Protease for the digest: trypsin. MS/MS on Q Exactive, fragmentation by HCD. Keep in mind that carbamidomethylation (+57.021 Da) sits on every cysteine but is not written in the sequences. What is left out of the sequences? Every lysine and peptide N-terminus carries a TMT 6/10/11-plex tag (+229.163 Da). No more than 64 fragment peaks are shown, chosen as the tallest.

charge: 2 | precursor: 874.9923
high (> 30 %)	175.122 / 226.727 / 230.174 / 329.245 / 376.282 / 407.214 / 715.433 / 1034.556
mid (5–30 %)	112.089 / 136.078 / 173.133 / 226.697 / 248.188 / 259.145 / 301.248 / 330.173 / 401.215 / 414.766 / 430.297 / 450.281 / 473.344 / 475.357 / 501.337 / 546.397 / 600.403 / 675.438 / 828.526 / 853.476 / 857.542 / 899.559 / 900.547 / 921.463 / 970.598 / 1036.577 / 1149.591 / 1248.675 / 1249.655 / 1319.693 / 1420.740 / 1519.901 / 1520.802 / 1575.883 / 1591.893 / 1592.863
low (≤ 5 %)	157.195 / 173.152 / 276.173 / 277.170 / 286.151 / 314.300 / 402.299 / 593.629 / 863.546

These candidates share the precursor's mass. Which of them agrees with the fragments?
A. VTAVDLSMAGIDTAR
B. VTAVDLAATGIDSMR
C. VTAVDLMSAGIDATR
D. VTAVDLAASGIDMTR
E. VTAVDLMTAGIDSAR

The answer is D. The matched b and y ions number 13 for A, 15 for B, 14 for C, 17 for D and 13 for E.

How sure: very strong
Annotation: 175.122 (y1), 276.173 (y2), 407.214 (y3), 921.463 (y9), 1034.556 (y10), 1149.591 (y11), 1248.675 (y12), 1319.693 (y13), 1420.740 (y14), 329.245 (b1), 430.297 (b2), 501.337 (b3), 600.403 (b4), 715.433 (b5), 828.526 (b6), 899.559 (b7), 970.598 (b8), 259.145 (y2-NH3), 301.248 (a1), 402.299 (a2), 473.344 (a3), 286.151 (internal AVD), 112.089 (imm(R-NH3)), 230.174 (tag ion)